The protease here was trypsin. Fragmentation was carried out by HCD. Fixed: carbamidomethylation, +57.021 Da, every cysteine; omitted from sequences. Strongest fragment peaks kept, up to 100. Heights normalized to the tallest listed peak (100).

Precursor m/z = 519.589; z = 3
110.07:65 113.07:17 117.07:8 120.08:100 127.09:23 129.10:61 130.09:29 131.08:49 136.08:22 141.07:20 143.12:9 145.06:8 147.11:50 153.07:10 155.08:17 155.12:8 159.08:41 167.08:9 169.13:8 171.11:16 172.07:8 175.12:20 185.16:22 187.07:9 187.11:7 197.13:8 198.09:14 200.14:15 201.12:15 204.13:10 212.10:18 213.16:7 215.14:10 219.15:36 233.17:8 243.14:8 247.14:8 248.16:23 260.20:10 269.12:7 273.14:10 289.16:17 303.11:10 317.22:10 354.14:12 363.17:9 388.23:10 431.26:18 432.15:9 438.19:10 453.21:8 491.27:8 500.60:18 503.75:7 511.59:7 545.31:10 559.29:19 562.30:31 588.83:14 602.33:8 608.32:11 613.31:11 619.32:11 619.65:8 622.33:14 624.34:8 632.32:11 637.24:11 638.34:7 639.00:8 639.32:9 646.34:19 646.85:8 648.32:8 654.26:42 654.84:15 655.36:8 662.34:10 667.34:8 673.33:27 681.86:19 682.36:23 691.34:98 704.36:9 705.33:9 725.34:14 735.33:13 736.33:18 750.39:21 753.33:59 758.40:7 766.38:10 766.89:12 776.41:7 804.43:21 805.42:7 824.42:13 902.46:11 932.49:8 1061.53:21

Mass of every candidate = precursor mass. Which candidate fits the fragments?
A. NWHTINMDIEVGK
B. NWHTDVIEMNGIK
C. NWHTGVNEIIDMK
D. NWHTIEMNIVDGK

Candidate B: NWHTDVIEMNGIK. Matched b and y ion counts: 3 for A, 10 for B, 2 for C and 4 for D.

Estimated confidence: 99%
Identified fragments: 110.07: immonium H | 129.10: y1-H2O | 130.09: y1-NH3 | 147.11: y1 | 260.20: y2 | 273.14: a2 | 303.11: int MNG | 317.22: y3 | 354.14: int HTD | 431.26: y4 | 432.15: int EMNG | 438.19: b3 | 453.21: int HTDV | 562.30: y5 | 637.24: b5-NH3 | 654.26: b5 | 673.33: y6-H2O | 691.34: y6 | 725.34: a6 | 753.33: b6 | 804.43: y7